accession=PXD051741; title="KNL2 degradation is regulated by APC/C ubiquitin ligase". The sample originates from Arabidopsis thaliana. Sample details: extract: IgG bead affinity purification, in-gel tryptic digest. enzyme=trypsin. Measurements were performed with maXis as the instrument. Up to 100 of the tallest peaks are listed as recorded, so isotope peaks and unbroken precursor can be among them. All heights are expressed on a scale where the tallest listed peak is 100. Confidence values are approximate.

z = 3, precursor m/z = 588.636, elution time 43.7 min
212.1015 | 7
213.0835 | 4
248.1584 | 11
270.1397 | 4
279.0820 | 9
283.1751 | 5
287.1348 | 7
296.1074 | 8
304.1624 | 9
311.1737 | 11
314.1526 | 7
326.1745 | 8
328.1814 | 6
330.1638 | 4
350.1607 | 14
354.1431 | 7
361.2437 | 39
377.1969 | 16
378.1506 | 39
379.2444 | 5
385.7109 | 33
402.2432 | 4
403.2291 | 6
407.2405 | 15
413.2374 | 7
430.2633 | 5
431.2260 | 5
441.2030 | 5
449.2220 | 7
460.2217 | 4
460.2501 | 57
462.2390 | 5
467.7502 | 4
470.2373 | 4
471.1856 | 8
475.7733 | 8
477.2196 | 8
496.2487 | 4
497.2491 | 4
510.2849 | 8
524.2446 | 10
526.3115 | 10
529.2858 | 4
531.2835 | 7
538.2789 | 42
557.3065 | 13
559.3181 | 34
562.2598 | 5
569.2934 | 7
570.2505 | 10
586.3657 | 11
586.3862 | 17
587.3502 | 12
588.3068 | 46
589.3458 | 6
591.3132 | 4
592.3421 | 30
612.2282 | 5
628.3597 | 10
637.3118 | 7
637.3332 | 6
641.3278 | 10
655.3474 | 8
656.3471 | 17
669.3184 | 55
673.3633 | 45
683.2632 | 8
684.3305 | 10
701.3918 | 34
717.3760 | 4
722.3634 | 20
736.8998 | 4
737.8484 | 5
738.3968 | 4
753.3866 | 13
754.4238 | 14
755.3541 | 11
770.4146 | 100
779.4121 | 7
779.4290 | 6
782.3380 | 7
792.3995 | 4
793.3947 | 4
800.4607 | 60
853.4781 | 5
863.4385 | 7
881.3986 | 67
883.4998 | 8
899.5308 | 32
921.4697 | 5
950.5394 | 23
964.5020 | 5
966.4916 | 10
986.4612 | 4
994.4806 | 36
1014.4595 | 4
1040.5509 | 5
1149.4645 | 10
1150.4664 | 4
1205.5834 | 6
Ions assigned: {"304.16": "y2 +ER", "403.23": "y3 +V", "460.25": "y4 +G", "559.32": "y5 +V", "673.36": "y6 +N", "770.41": "y7 +P", "385.71": "y7²⁺", "883.50": "y8 +L", "407.24": "b4", "538.28": "b5 +M", "669.32": "b6 +M", "881.40": "b8 +PD", "441.20": "b8²⁺", "994.48": "b9 +L", "1205.58": "b11 +PN", "287.13": "y2-NH3", "655.35": "y6-H2O", "328.18": "y6-H2O²⁺", "753.39": "y7-NH3", "377.20": "y7-NH3²⁺", "722.36": "b14-NH3²⁺", "379.24": "a4", "510.28": "a5", "641.33": "a6", "966.49": "a9", "212.10": "internal-PN", "471.19": "internal-AHMM"}
Plausible peptides:
1) VVAHMMPDLPNVGVER - confident
Cleavages seen: 10 of 15
Likely also present: M(ox)MVVLGELGGR [z=2] - b2 279.08, b3 378.15, y4 402.24, b4 477.22, y5 531.28, y6 588.31, y7 701.39, y8 800.46, y9 899.53